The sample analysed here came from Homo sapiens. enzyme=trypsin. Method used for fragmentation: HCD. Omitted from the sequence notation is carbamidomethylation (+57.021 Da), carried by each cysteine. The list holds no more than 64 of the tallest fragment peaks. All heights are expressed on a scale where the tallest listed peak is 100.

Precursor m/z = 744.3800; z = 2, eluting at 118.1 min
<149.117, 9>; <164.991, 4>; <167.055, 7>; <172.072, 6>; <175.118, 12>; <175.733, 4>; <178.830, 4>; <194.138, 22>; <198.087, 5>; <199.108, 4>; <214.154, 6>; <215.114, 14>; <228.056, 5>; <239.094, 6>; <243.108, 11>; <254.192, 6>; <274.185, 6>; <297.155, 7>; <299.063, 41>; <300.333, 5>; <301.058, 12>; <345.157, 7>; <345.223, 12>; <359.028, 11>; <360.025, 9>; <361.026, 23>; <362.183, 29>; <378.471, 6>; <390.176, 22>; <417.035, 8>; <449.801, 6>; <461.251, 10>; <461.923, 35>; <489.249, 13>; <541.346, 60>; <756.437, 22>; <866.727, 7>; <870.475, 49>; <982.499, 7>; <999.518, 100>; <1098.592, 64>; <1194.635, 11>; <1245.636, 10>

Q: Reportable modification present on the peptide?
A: Yes. The peptide carries the following: deamidation on Q7.

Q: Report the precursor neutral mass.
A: 1486.745 Da, the result of (m/z minus 1.00728) times 2.

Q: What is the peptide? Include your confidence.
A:
#1 GGGAFVQ[+0.9840]NSQPVAVR	fairly high, 90%

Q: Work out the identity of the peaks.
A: 172.072 = b3, 175.118 = y1, 215.114 = a4, 243.108 = b4, 274.185 = y2, 345.223 = y3, 362.183 = a5, 390.176 = b5, 461.251 = a6, 489.249 = b6, 541.346 = y5, 756.437 = y7, 870.475 = y8, 982.499 = y9-NH3, 999.518 = y9, 1098.592 = y10, 1245.636 = y11

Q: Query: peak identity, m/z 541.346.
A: m/z 541.346 is due to y5, that is, the last 5 residues (PVAVR), charge 1+.